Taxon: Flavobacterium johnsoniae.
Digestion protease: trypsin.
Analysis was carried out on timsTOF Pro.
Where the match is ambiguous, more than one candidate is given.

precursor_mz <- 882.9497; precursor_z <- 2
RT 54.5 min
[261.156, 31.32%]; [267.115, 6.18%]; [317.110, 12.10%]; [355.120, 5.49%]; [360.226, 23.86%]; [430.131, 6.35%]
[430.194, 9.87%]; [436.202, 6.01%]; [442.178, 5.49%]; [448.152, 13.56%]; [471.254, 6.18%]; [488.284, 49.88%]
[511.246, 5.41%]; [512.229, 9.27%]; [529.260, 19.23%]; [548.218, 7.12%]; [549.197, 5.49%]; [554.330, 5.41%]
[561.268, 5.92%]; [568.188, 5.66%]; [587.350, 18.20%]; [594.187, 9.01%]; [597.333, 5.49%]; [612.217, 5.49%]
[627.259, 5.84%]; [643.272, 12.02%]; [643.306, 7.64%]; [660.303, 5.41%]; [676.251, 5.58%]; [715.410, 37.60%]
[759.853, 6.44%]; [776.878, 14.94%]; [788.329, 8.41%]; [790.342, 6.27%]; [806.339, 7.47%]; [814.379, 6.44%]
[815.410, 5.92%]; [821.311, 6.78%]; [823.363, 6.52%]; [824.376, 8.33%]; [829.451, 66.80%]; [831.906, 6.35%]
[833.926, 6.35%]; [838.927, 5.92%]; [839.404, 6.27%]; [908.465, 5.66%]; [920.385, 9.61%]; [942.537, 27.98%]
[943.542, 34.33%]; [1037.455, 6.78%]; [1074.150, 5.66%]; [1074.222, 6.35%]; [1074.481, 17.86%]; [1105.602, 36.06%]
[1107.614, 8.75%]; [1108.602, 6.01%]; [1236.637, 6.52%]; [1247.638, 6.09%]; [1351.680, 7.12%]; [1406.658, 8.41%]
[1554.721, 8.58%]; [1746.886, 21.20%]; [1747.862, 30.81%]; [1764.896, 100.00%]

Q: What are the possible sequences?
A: VLSNDMYINQVQVNK
Posterior probability: 0.99

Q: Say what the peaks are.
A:
261.156: y2
317.110: int(SND)
360.226: y3
430.194: int(LSND)
448.152: int(SNDM)
471.254: y4-NH3
488.284: y4
511.246: b5-H2O
512.229: b5-NH3
529.260: b5
587.350: y5
643.272: b6-NH3
660.303: b6
715.410: y6
776.878: y13++
806.339: b7-NH3
823.363: b7
829.451: y7
942.537: y8
1105.602: y9
1236.637: y10
1351.680: y11
1764.896: parent

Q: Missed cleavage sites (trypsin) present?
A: No, none.

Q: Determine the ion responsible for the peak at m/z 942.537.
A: At m/z 942.537: y8, corresponding to the last 8 residues (INQVQVNK), charge 1+.